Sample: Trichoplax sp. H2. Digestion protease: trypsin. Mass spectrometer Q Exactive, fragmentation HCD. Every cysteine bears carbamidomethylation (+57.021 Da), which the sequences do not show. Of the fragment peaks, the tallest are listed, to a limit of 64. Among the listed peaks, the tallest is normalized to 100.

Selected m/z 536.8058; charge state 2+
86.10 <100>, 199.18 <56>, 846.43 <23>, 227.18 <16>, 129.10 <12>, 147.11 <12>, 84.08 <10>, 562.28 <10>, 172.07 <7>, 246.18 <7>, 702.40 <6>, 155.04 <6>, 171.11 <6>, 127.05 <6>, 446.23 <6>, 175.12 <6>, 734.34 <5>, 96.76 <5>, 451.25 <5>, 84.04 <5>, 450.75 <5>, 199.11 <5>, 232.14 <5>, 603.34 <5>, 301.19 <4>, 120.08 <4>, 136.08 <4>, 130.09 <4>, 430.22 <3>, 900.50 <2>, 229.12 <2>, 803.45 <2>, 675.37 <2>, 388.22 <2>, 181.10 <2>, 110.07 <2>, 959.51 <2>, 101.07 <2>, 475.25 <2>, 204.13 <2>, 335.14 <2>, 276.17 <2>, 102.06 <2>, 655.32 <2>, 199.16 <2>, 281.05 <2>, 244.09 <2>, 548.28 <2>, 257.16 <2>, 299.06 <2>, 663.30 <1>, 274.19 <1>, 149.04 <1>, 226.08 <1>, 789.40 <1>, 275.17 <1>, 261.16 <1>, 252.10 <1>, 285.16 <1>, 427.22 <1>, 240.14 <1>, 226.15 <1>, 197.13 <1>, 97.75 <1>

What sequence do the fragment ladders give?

The precursor is at m/z 536.8058, its charge is 2+, and its neutral mass is 1071.597 Da.

Series: y; read from: C-terminus; start: water plus a proton (19.018):
y1 147.11: +128.09 = K
y3 301.19: +154.08 = possibly G + P
y4 388.22: +87.03 = S
y5 475.25: +87.03 = S
y6 562.28: +87.03 = S
y7 675.37: +113.09 = L/I
y9 846.43: +171.06 = possibly G + N
y10 959.51: +113.08 = L/I
MH+ - last y ion: 113.09 = L/I

So far the sequence reads LL(171.06 Da)LSSS(154.08 Da)K, with masses in place of the unread parts. I and L are not distinguished.

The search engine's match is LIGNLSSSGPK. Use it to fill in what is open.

171.06 Da is GN, whose residues add up to 171.064.
154.08 Da is GP, whose residues add up to 154.074.
Total: 1071.592 Da calculated, 1071.597 Da from the precursor.

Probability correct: 0.99
Assignments: {"y1": 147.11, "y3": 301.19, "y4": 388.22, "y5": 475.25, "y6": 562.28, "y7": 675.37, "y9": 846.43, "y10": 959.51, "b2": 227.18, "y1-H2O": 129.10, "y1-NH3": 130.09, "y2-H2O": 226.15, "a2": 199.18, "internal IG": 171.11, "internal IGN": 285.16, "immonium K-NH3": 84.08, "immonium L/I": 86.10}
Further peaks fit a co-eluting peptide: GNPTVEVEVK/2 at m/z 536.29, with b2 172.07, y2 246.18, y5 603.34, y6 702.40, y7 803.45, y8 900.50